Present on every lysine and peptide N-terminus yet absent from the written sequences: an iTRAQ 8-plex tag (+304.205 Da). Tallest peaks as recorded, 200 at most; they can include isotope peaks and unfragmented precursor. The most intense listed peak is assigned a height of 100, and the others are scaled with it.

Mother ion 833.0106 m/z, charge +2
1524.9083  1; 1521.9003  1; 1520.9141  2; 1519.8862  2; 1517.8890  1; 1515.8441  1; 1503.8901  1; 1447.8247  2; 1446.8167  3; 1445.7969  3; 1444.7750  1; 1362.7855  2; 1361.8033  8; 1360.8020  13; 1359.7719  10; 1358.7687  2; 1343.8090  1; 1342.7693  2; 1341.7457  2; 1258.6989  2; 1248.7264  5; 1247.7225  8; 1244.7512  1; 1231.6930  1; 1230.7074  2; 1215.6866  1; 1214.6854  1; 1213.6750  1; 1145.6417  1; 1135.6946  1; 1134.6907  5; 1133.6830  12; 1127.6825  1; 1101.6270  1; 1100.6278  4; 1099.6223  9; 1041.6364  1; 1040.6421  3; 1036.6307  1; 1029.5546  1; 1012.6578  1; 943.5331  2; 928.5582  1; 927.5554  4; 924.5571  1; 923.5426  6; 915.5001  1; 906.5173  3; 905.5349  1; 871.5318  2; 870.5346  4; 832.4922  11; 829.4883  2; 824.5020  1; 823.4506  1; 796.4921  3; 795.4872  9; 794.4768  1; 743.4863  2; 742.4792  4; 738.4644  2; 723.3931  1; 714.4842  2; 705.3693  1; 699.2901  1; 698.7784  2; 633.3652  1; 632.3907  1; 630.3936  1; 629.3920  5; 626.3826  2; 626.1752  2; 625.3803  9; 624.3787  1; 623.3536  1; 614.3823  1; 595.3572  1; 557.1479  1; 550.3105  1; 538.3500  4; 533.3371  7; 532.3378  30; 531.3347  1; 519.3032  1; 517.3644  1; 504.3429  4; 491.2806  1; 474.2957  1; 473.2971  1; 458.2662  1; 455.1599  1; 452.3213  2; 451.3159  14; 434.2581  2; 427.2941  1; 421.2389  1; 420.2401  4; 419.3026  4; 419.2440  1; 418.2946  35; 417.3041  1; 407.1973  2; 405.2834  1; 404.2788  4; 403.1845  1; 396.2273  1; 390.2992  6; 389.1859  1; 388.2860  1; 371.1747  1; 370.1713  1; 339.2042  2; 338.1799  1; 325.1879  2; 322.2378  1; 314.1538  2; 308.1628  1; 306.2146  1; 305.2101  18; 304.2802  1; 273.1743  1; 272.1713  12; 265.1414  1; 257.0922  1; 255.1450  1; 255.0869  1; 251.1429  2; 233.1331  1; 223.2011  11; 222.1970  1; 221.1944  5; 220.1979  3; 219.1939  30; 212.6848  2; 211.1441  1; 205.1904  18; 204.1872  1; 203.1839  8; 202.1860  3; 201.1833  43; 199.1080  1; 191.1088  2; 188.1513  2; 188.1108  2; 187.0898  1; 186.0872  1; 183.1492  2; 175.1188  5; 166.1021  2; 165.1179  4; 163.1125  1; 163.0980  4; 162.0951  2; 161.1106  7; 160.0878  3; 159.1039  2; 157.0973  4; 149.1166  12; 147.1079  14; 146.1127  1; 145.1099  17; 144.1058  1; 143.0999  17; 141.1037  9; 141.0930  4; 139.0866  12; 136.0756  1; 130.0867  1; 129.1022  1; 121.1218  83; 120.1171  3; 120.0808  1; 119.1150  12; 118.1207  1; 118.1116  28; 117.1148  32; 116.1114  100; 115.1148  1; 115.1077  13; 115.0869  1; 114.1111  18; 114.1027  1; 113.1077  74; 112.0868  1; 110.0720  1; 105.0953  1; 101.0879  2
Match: INPIQGISSK
Confidence: 0.99
PTMs: only the fixed ones | Theoretical neutral mass: 1664.0082 Da | Share of listed intensity explained: 58% | Cleavages seen: 9 of 9
Fragment annotation: reporter ion at 113.1077, reporter ion at 114.1027, reporter ion at 114.1111, reporter ion at 115.1077, reporter ion at 115.1148, reporter ion at 116.1114, reporter ion at 117.1148, reporter ion at 118.1116, reporter ion at 118.1207, reporter ion at 119.1150, reporter ion at 120.1171, reporter ion at 121.1218, intact tag at 305.2101, intact tag iso1 at 306.2146, int. NPI at 325.1879, int. PIQ at 339.2042, a1 at 390.2992, b1 at 418.2946, y1 at 451.3159, y1 iso1 at 452.3213, a2 at 504.3429, b2 at 532.3378, b2 iso1 at 533.3371, y2 at 538.3500, y3 at 625.3803, y3 iso1 at 626.3826, b3 at 629.3920, b3 iso1 at 630.3936, a4 at 714.4842, y4 at 738.4644, b4 at 742.4792, b4 iso1 at 743.4863, y5 at 795.4872, y5 iso1 at 796.4921, prec-NH3(2+) at 824.5020, b5 at 870.5346, b5 iso1 at 871.5318, y6-H2O at 905.5349, y6-NH3 at 906.5173, y6 at 923.5426, b6 at 927.5554, b6 iso1 at 928.5582, y7 at 1036.6307, b7 at 1040.6421, b7 iso1 at 1041.6364, b8 at 1127.6825, y8 at 1133.6830, y8 iso1 at 1134.6907, y8 iso2 at 1135.6946, y9-NH3 at 1230.7074, y9 at 1247.7225, y9 iso1 at 1248.7264

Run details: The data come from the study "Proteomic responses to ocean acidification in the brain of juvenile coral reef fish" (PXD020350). The sample was sourced from Acanthochromis polyacanthus. Conditions of this sample: material: whole brain; time: juvenile, 5 weeks old; extract: protein, tryptic peptides, SCX fractionated; mixed channels: control and elevated CO2 (short-term, long-term, inter-generational) for sensitive and tolerant parental phenotypes. The protease used was trypsin. The peptides were measured on Q Exactive HF.